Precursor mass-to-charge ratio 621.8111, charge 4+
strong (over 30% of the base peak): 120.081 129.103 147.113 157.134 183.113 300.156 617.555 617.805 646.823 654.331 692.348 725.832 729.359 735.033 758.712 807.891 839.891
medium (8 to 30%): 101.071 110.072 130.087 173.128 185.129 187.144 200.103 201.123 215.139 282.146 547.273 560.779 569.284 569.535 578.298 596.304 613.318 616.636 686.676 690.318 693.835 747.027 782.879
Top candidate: [Gln->pyro-Glu]-QVAQNLDRFHTFPRLAGEC[Carbamidomethyl]GGK
Match confidence: 90%
Modifications: cyclisation to pyroglutamate on the N-terminus and carbamidomethylation on C19; Molecular formula: C108H166N34O32S; Monoisotopic mass: 2483.2128 Da; Cleavages seen: 9 of 21; Protein's organism: Homo sapiens; Measured neutral mass: 2483.215 Da; Order not shown by the fragments: Q1-V2, R8-H10, F12-G21
Peak labels: 692.348 is y18+++, 183.113 is a2+, 617.555 is prec-NH3++++, 157.134 is LA-CO internal, 758.712 is y20+++, 617.805 is prec-NH3++++ isotope, 654.331 is y17+++, 129.103 is y1-H2O+, 646.823 is y12++, 735.033 is y19+++, 120.081 is imm. F, 147.113 is y1+, 616.636 is y16+++, 569.284 is y20++++, 185.129 is LA internal, 110.072 is imm. H, 569.535 is y20++++ isotope, 101.071 is imm. Q, 282.146 is b3+, 130.087 is y1-NH3+, 200.103 is AQ internal, 578.298 is y15+++, 596.304 is y11++

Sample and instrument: Organism of origin: Homo sapiens. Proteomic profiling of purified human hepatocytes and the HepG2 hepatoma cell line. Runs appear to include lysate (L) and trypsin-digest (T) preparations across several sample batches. Recorded for this sample: method: Q Exactive, LC-MS/MS. The digestion used trypsin. Which fragmentation method? HCD.